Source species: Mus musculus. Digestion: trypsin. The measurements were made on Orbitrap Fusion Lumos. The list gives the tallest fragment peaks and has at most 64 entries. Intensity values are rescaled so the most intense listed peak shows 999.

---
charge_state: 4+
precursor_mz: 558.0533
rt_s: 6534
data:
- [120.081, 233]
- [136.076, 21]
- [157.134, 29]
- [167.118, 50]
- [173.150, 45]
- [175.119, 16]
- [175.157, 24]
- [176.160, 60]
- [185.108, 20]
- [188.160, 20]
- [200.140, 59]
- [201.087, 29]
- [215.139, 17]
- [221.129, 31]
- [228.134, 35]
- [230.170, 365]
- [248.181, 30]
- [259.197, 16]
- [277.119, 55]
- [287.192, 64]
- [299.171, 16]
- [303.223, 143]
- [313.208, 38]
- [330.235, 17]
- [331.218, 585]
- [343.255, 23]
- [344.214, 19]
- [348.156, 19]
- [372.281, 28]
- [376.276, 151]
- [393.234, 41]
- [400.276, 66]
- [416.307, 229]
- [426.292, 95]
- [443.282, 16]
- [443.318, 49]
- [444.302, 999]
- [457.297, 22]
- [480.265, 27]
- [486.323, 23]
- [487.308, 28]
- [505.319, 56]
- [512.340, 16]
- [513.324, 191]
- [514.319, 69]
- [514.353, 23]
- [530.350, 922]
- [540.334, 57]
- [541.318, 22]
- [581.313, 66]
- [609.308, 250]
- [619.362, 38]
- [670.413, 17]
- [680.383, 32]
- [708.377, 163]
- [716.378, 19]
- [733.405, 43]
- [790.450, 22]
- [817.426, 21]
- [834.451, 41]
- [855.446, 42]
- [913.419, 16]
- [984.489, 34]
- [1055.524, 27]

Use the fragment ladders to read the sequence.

Precursor record: m/z 558.0533 | charge 4+ | neutral mass 2228.184 Da.

y series, C-terminal residue first, counted from water plus a proton (19.018):
y1 376.276: +357.258 = K(+229.16)
y2 505.319: +129.043 = E
y3 619.362: +114.043 = N
y4 733.405: +114.043 = N
y5 834.451: +101.046 = T
Step from the last y ion to MH+: 1394.74 = an open gap

b ladder from the N-terminus, baseline proton = 1.007:
b1 393.234: +392.227 = Y with the terminal +229.16
b2 480.265: +87.031 = S
b3 609.308: +129.043 = E
b4 708.377: +99.069 = V
b5 855.446: +147.069 = F
b6 984.489: +129.043 = E
b7 1055.524: +71.035 = A

Across the two ladders, b 1055.524 to the complement of y 834.451: 340.22 = an open gap

Result: (+229.16)-YSEVFEA(340.22 Da)TNNEK(+229.16), incomplete where a mass is shown.

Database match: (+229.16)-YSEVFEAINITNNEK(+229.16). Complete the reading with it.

340.22: INI, 340.211 by calculation
Its calculated mass is 2228.173 Da, and the precursor gives 2228.184.

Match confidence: near certain, 99%
Annotation:
* 120.081 = F immonium
* 136.076 = Y immonium
* 230.170 = tag ion
* 299.171 = int AIN
* 348.156 = int FEA
* 376.276 = y1
* 393.234 = b1
* 480.265 = b2
* 487.308 = y2-H2O
* 505.319 = y2
* 581.313 = a3
* 609.308 = b3
* 619.362 = y3
* 680.383 = a4
* 708.377 = b4
* 716.378 = y4-NH3
* 733.405 = y4
* 817.426 = y5-NH3
* 834.451 = y5
* 855.446 = b5
* 984.489 = b6
* 1055.524 = b7